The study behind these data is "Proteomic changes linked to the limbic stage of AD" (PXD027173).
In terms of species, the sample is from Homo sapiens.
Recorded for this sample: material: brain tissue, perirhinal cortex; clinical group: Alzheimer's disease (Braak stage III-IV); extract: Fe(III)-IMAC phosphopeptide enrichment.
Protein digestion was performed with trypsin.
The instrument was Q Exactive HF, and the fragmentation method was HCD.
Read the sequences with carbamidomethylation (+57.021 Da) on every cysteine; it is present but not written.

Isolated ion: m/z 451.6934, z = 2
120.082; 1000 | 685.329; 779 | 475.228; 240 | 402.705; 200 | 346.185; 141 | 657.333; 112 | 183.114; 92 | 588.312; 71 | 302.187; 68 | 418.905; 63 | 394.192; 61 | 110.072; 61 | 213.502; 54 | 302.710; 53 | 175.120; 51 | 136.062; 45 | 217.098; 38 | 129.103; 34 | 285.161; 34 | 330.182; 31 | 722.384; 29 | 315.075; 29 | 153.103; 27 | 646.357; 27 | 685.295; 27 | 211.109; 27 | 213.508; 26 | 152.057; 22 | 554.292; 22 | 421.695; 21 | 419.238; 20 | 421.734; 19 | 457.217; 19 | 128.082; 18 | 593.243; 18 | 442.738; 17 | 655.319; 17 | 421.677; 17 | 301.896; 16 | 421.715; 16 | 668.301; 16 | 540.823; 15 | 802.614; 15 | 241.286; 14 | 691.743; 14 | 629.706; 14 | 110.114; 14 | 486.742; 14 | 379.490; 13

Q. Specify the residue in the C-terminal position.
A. Residue: arginine (R).

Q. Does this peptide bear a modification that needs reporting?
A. Yes - phosphorylation on S2.

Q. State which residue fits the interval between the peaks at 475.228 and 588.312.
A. The spacing comes out at 113.084. That corresponds to leucine or isoleucine (L/I), residue mass 113.084.

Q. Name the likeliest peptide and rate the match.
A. FS(ph)IEGNR (prob. 0.99)

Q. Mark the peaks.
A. immonium F (120.082), y1 (175.120), b2-H3PO4 (217.098), b2 (315.075), b3-H3PO4 (330.182), y3 (346.185), p-H3PO4^2 (402.705), y4-H2O (457.217), y4 (475.228), y5 (588.312), y6-H3PO4 (657.333)

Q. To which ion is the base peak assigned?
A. The peak at m/z 120.082 belongs to immonium F, i.e. the immonium ion of phenylalanine.

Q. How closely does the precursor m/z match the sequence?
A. The theoretical m/z is 451.6920, which gives an error of +3.0 ppm.

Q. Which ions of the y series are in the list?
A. y1, y3, y4 and y5.